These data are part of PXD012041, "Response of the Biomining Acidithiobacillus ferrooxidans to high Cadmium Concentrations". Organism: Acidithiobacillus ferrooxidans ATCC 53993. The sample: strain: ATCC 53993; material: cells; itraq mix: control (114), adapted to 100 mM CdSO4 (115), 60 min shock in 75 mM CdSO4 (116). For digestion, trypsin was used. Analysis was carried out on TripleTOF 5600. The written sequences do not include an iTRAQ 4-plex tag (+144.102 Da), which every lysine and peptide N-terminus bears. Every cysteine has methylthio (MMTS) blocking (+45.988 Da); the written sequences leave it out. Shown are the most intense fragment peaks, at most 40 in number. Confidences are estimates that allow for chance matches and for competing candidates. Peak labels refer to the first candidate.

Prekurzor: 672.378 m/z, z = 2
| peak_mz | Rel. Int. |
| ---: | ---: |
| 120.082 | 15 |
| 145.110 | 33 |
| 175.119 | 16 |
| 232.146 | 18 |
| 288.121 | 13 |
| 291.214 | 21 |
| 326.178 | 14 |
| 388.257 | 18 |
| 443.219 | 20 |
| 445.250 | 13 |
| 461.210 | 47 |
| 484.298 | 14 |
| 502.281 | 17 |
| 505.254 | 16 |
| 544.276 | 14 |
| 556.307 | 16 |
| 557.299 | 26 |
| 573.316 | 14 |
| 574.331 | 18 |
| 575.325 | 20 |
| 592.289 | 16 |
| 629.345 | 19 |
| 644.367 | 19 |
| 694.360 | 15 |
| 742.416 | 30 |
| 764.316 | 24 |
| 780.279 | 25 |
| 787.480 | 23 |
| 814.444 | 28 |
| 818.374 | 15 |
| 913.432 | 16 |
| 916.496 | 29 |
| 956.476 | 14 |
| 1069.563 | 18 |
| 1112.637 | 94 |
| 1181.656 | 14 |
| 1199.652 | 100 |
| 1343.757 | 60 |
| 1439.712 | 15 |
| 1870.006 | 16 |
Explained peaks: 145.110 = cleaved tag | 175.119 = y1+ | 232.146 = b1+ | 288.121 = internal-SAE | 557.299 = b4+ | 787.480 = y7+ | 814.444 = b7+ | 916.496 = y8+ | 1112.637 = y10+
Ranked matches:
  SPVEVSAEILR: 99%
PTMs: only the fixed ones
Calculated mass: 1342.7578 Da
Explained intensity: 29%
Cleavages seen: 5 of 10
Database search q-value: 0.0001
Protein match: Chaperone protein HscA homolog (hscA, B5ENY5)
Protein positions: 125-135
Residues the ladder does not order: P2-V3, V5-A7, E8-L10